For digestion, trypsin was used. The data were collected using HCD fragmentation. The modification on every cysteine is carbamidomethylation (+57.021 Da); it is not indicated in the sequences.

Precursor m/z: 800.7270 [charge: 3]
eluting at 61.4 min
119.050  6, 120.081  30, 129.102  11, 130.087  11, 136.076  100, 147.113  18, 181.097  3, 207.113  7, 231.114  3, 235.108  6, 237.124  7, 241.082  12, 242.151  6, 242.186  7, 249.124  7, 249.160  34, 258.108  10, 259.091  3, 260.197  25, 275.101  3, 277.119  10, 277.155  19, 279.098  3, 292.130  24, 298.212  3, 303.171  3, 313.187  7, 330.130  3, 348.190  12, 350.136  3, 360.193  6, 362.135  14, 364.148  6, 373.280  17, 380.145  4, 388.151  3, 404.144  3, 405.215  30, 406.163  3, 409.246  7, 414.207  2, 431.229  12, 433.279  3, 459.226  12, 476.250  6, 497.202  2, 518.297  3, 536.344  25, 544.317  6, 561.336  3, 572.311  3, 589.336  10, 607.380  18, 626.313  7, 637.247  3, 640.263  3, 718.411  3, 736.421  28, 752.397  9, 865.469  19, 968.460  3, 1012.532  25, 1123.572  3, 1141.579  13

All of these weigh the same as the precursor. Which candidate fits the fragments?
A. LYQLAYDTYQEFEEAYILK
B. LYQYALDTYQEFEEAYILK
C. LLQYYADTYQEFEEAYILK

Final answer: A, LYQLAYDTYQEFEEAYILK. For the b and y ions, the match counts are 15 for A, 13 for B and 12 for C.

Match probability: 99%
Labelled peaks: 147.11 (y1) | 260.20 (y2) | 373.28 (y3) | 536.34 (y4) | 607.38 (y5) | 736.42 (y6) | 865.47 (y7) | 1012.53 (y8) | 1141.58 (y9) | 277.16 (b2) | 405.22 (b3) | 518.30 (b4) | 589.34 (b5) | 752.40 (b6) | 968.46 (b8) | 129.10 (y1-H2O) | 130.09 (y1-NH3) | 242.19 (y2-H2O) | 718.41 (y6-H2O) | 1123.57 (y9-H2O) | 626.31 (y10-H2O++) | 572.31 (b5-NH3) | 249.16 (a2) | 561.34 (a5) | 207.11 (internal-AY-CO) | 235.11 (internal-AY) | 241.08 (internal-EE-H2O) | 242.15 (internal-QL) | 249.12 (internal-EF-CO) | 258.11 (internal-QE) | 259.09 (internal-EE) | 277.12 (internal-EF) | 279.10 (internal-YD) | 292.13 (internal-YQ) | 313.19 (internal-QLA) | 330.13 (internal-EEA) | 348.19 (internal-LAY) | 350.14 (internal-AYD) | 362.14 (internal-YDT-H2O) | 364.15 (internal-EAY) | 380.15 (internal-YDT) | 388.15 (internal-EFE-H2O) | 406.16 (internal-EFE) | 476.25 (internal-YQLA) | 120.08 (F immonium) | 136.08 (Y immonium)